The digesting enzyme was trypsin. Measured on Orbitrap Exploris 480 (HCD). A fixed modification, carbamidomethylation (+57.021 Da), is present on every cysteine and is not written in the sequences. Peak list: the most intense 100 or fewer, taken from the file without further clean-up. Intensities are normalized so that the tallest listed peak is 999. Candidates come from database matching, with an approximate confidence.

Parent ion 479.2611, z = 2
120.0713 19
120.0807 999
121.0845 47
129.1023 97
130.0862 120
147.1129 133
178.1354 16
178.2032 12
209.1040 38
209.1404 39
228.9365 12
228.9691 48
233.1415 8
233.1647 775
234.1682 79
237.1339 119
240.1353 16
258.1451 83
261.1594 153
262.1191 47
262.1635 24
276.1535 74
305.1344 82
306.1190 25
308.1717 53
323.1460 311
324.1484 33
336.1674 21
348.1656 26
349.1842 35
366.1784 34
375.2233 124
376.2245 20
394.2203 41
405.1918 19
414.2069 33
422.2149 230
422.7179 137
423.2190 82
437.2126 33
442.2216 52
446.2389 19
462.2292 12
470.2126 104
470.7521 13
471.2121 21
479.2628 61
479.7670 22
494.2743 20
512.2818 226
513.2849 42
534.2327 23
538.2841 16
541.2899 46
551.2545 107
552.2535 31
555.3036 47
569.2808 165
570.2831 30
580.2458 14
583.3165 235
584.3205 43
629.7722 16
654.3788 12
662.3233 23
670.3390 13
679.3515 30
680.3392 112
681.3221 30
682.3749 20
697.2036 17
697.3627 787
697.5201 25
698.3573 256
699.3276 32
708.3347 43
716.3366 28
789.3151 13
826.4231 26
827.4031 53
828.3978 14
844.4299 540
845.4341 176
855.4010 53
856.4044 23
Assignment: LFNAHVEK
Conf.: 0.99
Modified residues: none; Mass error: -0.3 ppm; Backbone bonds with an ion: 7 of 7
Peak annotations:
* 147.1129 = y1+
* 276.1535 = y2+
* 375.2233 = y3+
* 512.2818 = y4+
* 583.3165 = y5+
* 697.3627 = y6+
* 349.1842 = y6++
* 844.4299 = y7+
* 261.1594 = b2+
* 446.2389 = b4+
* 129.1023 = y1-H2O+
* 130.0862 = y1-NH3+
* 258.1451 = y2-H2O+
* 494.2743 = y4-H2O+
* 679.3515 = y6-H2O+
* 680.3392 = y6-NH3+
* 826.4231 = y7-H2O+
* 827.4031 = y7-NH3+
* 414.2069 = y7-NH3++
* 233.1647 = a2+
* 470.7521 = p-NH3++
* 479.2628 = p++
* 209.1040 = AH internal
* 209.1404 = HV-CO internal
* 237.1339 = HV internal
* 262.1191 = FN internal
* 308.1717 = AHV internal
* 323.1460 = NAH internal
* 348.1656 = HVE-H2O internal
* 366.1784 = HVE internal
* 422.2149 = NAHV internal
* 437.2126 = AHVE internal
* 470.2126 = FNAH internal
* 120.0807 = imm F
* 121.0845 = imm F isotope
* 234.1682 = a2+ isotope
* 262.1635 = b2+ isotope
* 324.1484 = NAH internal isotope
* 376.2245 = y3+ isotope
* 423.2190 = NAHV internal isotope
* 471.2121 = FNAH internal isotope
* 479.7670 = p++ isotope
* 513.2849 = y4+ isotope
* 584.3205 = y5+ isotope
* 845.4341 = y7+ isotope